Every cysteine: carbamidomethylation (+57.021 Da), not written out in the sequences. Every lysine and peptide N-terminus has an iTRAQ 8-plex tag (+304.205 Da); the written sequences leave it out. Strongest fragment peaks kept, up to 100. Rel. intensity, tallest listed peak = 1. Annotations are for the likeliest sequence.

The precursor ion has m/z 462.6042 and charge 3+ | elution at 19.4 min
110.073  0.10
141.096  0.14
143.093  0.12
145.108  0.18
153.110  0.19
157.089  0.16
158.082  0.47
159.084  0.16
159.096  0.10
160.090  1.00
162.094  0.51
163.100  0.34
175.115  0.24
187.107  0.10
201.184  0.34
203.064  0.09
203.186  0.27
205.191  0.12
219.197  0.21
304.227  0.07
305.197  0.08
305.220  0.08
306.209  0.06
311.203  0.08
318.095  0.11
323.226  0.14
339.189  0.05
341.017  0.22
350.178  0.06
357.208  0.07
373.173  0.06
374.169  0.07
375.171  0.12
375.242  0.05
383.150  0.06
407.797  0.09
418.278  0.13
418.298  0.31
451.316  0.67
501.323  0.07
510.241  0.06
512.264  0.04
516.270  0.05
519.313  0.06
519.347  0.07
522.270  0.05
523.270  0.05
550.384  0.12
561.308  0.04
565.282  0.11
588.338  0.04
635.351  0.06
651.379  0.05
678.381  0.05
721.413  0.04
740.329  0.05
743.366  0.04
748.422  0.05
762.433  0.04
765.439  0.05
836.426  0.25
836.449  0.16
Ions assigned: 451.316 -> y1, 418.298 -> b1, 836.426 -> b5, 550.384 -> y2, 519.347 -> b2, 721.413 -> b4, 762.433 -> y4-H2O
Proposed sequence: LTSDDVK
Probability: 0.95
Alternative assignments: none close
Elemental formula: C46[13C]14H104N14[15N]2O20 | Precursor mass error: -8.3 ppm | Bond coverage: 5 of 6

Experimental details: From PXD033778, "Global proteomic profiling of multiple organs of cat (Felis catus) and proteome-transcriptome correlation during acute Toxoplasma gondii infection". Species sampled: Felis catus. Cats were orally infected with Toxoplasma gondii PRU cysts or given PBS, and six organs were harvested on day 7 post-infection. iTRAQ 8-plex proteomics compared infected and control cats in each organ. Experimental condition: time: 7 days post-infection. The enzyme used for digestion was trypsin. These spectra were measured on TripleTOF 5600.